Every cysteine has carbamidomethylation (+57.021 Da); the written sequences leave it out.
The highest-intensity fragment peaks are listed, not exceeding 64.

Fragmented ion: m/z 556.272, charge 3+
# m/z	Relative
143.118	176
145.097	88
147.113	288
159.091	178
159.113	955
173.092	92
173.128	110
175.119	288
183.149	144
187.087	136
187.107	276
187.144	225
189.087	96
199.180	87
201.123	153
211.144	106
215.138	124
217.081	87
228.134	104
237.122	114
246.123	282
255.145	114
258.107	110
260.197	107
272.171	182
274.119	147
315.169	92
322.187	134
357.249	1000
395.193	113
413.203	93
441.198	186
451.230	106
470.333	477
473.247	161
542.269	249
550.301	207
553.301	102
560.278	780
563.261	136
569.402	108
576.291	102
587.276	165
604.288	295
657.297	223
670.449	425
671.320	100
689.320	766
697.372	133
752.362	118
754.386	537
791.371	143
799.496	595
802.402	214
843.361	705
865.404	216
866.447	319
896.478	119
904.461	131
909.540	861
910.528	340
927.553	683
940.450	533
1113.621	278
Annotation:
* 175.119 = y1
* 272.171 = y2
* 473.247 = y4
* 560.278 = y5
* 689.320 = y6
* 802.402 = y7
* 604.288 = b5
* 865.404 = b7
* 255.145 = y2-NH3
* 542.269 = y5-H2O
* 563.261 = int(PGFFN)
Best candidate: CK(me)PGFFNLESSNPR (confidence 0.85)
Chemical formula: C73H111N21O22S
Intensity explained: 20%
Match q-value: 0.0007
Measured neutral mass: 1665.794 Da

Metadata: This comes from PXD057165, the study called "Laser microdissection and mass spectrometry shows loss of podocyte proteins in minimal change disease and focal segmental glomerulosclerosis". Species: Homo sapiens. Sample details: material: kidney glomeruli (laser-microdissected, FFPE biopsy); clinical group: membranous nephropathy. For digestion, trypsin was used. Data were collected on Q Exactive.